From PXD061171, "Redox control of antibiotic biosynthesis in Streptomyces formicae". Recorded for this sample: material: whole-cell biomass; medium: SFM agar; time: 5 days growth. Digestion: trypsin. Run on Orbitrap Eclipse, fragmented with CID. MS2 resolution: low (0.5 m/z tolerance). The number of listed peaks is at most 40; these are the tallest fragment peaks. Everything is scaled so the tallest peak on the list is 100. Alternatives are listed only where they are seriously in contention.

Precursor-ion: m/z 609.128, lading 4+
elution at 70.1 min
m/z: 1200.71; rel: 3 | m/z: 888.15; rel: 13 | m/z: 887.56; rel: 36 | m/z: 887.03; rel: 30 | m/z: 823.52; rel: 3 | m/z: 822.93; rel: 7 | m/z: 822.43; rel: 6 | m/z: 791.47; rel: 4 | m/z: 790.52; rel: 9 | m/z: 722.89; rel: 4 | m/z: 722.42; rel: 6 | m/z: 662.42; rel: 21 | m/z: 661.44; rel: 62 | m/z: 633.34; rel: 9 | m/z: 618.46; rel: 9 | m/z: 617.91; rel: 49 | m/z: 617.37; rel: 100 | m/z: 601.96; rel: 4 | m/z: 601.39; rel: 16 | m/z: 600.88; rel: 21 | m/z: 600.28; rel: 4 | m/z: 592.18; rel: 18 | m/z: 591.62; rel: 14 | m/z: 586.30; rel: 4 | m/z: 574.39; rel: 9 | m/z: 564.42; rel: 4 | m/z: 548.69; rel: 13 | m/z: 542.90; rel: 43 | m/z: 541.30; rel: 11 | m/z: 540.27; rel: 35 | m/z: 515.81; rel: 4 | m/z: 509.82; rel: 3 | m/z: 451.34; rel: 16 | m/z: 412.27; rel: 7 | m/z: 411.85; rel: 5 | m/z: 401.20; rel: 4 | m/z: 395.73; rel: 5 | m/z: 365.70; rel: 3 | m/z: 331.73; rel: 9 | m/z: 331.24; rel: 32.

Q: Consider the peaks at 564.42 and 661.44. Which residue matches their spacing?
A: Difference 97.02, in line with proline (P) (residue mass 97.05).

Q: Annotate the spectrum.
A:
ion	m/z
y3++	331.24
y4++	395.73
y1	451.34
y2	564.42
y8++	600.88
b6++	617.37
b3	633.34
y3	661.44
y3 M+1	662.42
b8++	722.42
y4	790.52
y4 M+1	791.47
b10++	822.43
b11++	887.03
y8	1200.71

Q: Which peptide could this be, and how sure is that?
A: (tmtpro)-DVNPAK(tmtpro)PITVEPIK(tmtpro) - secure, 99%

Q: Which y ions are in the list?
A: y1, y2, y3, y4 and y8.

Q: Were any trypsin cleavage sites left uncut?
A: None were missed.